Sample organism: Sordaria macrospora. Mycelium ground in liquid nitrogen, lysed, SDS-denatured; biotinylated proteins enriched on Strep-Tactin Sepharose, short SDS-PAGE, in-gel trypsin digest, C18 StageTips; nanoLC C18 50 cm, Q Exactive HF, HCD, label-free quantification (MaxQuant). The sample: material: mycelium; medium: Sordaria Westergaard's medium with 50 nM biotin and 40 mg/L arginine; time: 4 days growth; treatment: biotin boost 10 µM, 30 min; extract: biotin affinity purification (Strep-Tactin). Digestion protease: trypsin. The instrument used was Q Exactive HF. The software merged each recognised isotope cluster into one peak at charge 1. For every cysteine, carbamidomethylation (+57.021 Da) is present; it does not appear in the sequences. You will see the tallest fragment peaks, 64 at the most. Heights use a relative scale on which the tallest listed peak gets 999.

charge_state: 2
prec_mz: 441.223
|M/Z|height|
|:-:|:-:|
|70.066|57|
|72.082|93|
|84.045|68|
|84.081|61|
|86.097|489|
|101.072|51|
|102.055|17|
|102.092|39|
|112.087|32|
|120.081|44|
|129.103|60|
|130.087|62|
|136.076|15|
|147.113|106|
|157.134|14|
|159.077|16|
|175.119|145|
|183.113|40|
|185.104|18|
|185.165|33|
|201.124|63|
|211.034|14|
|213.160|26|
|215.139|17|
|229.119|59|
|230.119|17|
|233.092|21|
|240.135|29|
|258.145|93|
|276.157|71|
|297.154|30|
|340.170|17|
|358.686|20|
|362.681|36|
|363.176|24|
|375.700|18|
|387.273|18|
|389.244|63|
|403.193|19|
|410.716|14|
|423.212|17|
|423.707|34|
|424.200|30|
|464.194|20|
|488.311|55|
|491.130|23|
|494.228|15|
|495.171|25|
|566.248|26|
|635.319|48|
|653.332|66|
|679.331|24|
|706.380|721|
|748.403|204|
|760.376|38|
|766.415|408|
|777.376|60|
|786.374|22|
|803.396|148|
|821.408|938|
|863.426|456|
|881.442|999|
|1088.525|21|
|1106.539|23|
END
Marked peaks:
* 175.119 = y1 +R
* 387.273 = y3 +VL
* 653.332 = y5 +VE[Cation:Ca]
* 766.415 = y6 +L
* 229.119 = b2 +DL
* 635.319 = y5-H2O
* 748.403 = y6-H2O
* 201.124 = a2
* 881.442 = prec
* 72.082 = imm. V
* 86.097 = imm. L/I
* 112.087 = imm. R-NH3
Leading candidate: DLVEVLR and a calcium ion in place of two protons (+37.947 Da), position not fixed by the fragments, 0.90
Protein match: Biotin carboxylase (SMACR_09567, A0A8S8ZG96)
Position in protein: 820-826
Species: Sordaria macrospora
Precursor neutral mass: 880.431 Da